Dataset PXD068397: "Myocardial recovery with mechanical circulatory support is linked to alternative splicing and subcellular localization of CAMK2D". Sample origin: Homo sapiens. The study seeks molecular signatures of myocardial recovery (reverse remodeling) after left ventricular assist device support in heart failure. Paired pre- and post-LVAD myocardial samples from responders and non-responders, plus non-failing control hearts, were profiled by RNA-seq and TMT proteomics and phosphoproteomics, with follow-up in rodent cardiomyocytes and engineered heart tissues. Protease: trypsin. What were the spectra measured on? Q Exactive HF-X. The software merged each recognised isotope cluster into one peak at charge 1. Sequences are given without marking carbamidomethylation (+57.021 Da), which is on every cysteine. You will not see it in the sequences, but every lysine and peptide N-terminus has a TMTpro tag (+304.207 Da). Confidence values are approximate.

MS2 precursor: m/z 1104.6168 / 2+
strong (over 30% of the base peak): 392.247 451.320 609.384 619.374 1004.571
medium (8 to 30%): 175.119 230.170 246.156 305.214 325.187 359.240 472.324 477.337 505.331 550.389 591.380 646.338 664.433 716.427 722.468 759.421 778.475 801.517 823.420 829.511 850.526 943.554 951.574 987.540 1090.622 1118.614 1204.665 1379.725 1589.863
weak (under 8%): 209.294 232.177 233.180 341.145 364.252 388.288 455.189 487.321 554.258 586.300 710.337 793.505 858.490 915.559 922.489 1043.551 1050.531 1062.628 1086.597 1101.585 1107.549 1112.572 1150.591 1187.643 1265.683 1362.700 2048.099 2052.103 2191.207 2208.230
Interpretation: SLNPINFNPENNVK - very high, 99%
Theoretical neutral mass: 2207.2196 Da | Error: -0.2 ppm | Intensity explained: 64% | Cleavages seen: 12 of 13 | Measured neutral mass: 2207.219 Da | Stretches of unproven order: P9-E10
Peaks accounted for: 305.214 cleaved tag | 325.187 internal LNP | 341.145 internal NPE | 364.252 a1 | 392.247 b1 | 451.320 y1 | 455.189 internal NPEN | 477.337 a2 | 487.321 b2-H2O | 505.331 b2 | 550.389 y2 | 554.258 internal PENNV | 586.300 internal PINFN | 591.380 a3 | 619.374 b3 | 664.433 y3 | 716.427 b4 | 778.475 y4 | 801.517 a5 | 829.511 b5 | 915.559 a6 | 943.554 b6 | 987.540 y6-NH3 | 1004.571 y6 | 1062.628 a7 | 1090.622 b7 | 1101.585 y7-NH3 | 1118.614 y7 | 1187.643 b8-NH3 | 1204.665 b8 | 1265.683 y8 | 1362.700 y9-NH3 | 1379.725 y9 | 1589.863 y11 | 2208.230 parent